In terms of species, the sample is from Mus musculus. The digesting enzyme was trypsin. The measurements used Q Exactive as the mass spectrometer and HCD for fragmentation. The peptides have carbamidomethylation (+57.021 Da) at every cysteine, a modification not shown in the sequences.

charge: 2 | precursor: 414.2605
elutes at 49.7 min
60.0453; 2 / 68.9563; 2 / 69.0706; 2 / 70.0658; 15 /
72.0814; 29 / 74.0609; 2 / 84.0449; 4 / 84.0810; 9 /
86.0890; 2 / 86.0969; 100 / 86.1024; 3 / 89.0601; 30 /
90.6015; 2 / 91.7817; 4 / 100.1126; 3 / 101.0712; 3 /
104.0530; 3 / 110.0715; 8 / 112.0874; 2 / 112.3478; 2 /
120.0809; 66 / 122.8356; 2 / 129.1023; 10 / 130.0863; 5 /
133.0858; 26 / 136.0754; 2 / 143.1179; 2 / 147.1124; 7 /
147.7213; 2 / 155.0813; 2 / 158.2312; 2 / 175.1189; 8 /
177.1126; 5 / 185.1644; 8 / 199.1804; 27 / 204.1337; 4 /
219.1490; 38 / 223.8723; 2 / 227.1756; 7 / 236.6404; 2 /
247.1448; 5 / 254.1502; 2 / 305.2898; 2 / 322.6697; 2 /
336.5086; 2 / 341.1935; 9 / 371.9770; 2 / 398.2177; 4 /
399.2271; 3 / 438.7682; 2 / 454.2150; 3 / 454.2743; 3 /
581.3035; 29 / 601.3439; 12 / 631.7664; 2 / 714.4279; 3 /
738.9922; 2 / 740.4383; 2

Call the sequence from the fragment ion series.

For precursor m/z 414.2605 and charge 2+: neutral mass 826.506 Da.

Series: y; read from: C-terminus; start: water plus a proton (19.018):
y1 147.1124: +128.0946 = K
y2 204.1337: +57.0213 = G
y3 341.1935: +137.0598 = H
y4 454.2743: +113.0808 = L/I
y5 601.3439: +147.0696 = F
y6 714.4279: +113.0840 = L/I
Subtract the last y ion from the whole peptide (MH+): 113.09 = L/I

It matches IIFLHGK, which is 826.507 Da by calculation. Telling L from I takes more than these masses.

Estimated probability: 99%
Identified fragments: immonium K-NH3 84.0810 | immonium L/I 86.0969 | immonium H 110.0715 | immonium F 120.0809 | y1-H2O 129.1023 | y1-NH3 130.0863 | y1 147.1124 | a2 199.1804 | y2 204.1337 | b2 227.1756 | y3 341.1935 | int. FLH 398.2177 | y4 454.2743 | y5 601.3439 | y6 714.4279